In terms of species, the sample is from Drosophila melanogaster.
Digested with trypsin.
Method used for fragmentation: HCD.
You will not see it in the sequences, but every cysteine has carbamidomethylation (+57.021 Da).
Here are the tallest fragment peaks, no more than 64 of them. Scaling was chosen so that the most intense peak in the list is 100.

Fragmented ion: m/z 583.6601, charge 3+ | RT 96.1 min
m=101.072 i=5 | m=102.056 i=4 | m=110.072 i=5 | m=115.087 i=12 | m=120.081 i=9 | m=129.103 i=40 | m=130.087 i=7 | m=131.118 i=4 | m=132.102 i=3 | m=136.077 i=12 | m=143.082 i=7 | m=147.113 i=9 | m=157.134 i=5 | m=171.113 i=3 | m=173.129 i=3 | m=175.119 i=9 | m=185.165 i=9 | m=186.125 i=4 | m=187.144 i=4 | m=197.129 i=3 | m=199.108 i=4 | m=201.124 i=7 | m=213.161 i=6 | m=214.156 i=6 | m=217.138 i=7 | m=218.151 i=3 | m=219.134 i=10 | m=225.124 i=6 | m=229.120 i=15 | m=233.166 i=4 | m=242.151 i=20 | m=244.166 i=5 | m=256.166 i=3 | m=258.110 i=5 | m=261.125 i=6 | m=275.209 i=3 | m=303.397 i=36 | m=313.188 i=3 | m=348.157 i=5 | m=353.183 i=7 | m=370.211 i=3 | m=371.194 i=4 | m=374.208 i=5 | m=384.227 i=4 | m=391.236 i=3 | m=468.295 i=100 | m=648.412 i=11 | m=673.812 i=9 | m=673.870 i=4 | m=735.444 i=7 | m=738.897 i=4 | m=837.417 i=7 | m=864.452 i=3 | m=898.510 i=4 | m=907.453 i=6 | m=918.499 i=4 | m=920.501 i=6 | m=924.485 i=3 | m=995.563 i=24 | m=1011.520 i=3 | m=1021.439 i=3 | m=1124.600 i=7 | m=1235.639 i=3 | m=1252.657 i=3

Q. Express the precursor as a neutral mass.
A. From (m/z − 1.00728) × 3 we get 1747.958 Da.

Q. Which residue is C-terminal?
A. Residue: lysine (K).

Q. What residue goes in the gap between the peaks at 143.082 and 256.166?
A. The spacing comes out at 113.084. That corresponds to leucine or isoleucine (L/I), residue mass 113.084.

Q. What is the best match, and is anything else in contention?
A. AAIQIQEPYSPYLKK - 99%

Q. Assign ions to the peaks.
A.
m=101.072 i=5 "immonium Q" | m=102.056 i=4 "immonium E" | m=110.072 i=5 "unassigned" | m=115.087 i=12 "a2" | m=120.081 i=9 "unassigned" | m=129.103 i=40 "y1-H2O" | m=130.087 i=7 "y1-NH3" | m=131.118 i=4 "unassigned" | m=132.102 i=3 "unassigned" | m=136.077 i=12 "immonium Y" | m=143.082 i=7 "b2" | m=147.113 i=9 "y1" | m=157.134 i=5 "unassigned" | m=171.113 i=3 "unassigned" | m=173.129 i=3 "unassigned" | m=175.119 i=9 "unassigned" | m=185.165 i=9 "unassigned" | m=186.125 i=4 "unassigned" | m=187.144 i=4 "unassigned" | m=197.129 i=3 "unassigned" | m=199.108 i=4 "unassigned" | m=201.124 i=7 "unassigned" | m=213.161 i=6 "unassigned" | m=214.156 i=6 "unassigned" | m=217.138 i=7 "unassigned" | m=218.151 i=3 "unassigned" | m=219.134 i=10 "unassigned" | m=225.124 i=6 "unassigned" | m=229.120 i=15 "unassigned" | m=233.166 i=4 "unassigned" | m=242.151 i=20 "unassigned" | m=244.166 i=5 "unassigned" | m=256.166 i=3 "b3" | m=258.110 i=5 "unassigned" | m=261.125 i=6 "unassigned" | m=275.209 i=3 "y2" | m=303.397 i=36 "unassigned" | m=313.188 i=3 "AIQ internal" | m=348.157 i=5 "PYS internal" | m=353.183 i=7 "IQE-H2O internal" | m=370.211 i=3 "QIQ internal" | m=371.194 i=4 "IQE internal" | m=374.208 i=5 "PYL internal" | m=384.227 i=4 "b4" | m=391.236 i=3 "unassigned" | m=468.295 i=100 "unassigned" | m=648.412 i=11 "y5" | m=673.812 i=9 "unassigned" | m=673.870 i=4 "unassigned" | m=735.444 i=7 "y6" | m=738.897 i=4 "y12-NH3++" | m=837.417 i=7 "unassigned" | m=864.452 i=3 "unassigned" | m=898.510 i=4 "y7" | m=907.453 i=6 "unassigned" | m=918.499 i=4 "unassigned" | m=920.501 i=6 "unassigned" | m=924.485 i=3 "unassigned" | m=995.563 i=24 "y8" | m=1011.520 i=3 "unassigned" | m=1021.439 i=3 "unassigned" | m=1124.600 i=7 "y9" | m=1235.639 i=3 "y10-NH3" | m=1252.657 i=3 "y10"

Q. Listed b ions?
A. b2, b3 and b4.

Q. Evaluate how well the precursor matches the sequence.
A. Taking 583.6576 as the calculated m/z, the error equals +4.3 ppm.